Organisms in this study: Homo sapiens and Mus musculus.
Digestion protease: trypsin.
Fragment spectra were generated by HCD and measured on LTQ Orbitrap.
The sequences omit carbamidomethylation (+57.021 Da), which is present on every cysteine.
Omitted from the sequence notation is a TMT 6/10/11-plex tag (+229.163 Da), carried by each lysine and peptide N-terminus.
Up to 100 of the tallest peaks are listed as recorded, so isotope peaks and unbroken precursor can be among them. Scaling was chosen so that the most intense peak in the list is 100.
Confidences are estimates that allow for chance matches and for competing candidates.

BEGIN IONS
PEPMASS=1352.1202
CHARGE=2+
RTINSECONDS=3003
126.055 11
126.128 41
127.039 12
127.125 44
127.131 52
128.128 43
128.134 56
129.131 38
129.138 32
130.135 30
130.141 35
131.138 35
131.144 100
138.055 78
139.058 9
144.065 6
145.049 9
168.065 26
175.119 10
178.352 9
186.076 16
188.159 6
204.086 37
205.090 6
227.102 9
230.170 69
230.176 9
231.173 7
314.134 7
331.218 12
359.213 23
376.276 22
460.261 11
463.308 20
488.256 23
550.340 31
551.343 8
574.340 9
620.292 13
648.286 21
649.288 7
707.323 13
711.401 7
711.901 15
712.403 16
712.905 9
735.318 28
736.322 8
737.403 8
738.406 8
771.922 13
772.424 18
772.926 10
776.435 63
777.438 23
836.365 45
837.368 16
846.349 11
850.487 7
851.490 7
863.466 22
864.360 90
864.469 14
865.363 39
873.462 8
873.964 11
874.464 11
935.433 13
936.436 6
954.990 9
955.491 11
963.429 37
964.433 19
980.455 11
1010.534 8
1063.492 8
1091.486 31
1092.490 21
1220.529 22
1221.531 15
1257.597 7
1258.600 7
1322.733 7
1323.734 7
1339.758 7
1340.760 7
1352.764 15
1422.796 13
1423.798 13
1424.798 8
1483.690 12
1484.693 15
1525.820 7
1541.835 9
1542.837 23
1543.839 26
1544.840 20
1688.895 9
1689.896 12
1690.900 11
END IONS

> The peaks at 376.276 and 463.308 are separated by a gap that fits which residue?
Gap: 87.032 | Match: serine (S) | Residue mass: 87.032

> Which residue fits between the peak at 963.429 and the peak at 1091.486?
It works out to 128.057, which fits glutamine (Q) (residue mass 128.059).

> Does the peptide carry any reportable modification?
None to report.

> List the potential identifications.
EECSEVQEPESCFSPESSK (high)

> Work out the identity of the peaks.
126.128,tag reporter
127.125,tag reporter
127.131,tag reporter
128.128,tag reporter
128.134,tag reporter
129.131,tag reporter
129.138,tag reporter
130.135,tag reporter
130.141,tag reporter
131.138,tag reporter
131.144,tag reporter
230.170,intact tag
231.173,intact tag iso1
314.134,int. PES
331.218,a1+
359.213,b1+
376.276,y1+
460.261,a2+
463.308,y2+
488.256,b2+
550.340,y3+
551.343,y3+ iso1
620.292,a3+
648.286,b3+
649.288,b3+ iso1
707.323,a4+
735.318,b4+
736.322,b4+ iso1
776.435,y5+
777.438,y5+ iso1
836.365,a5+
837.368,a5+ iso1
846.349,b5-H2O+
863.466,y6+
864.360,b5+
864.469,y6+ iso1
865.363,b5+ iso1
935.433,a6+
936.436,a6+ iso1
963.429,b6+
964.433,b6+ iso1
1010.534,y7+
1063.492,a7+
1091.486,b7+
1092.490,b7+ iso1
1220.529,b8+
1221.531,b8+ iso1
1257.597,y9+
1258.600,y9+ iso1
1483.690,y11+
1484.693,y11+ iso1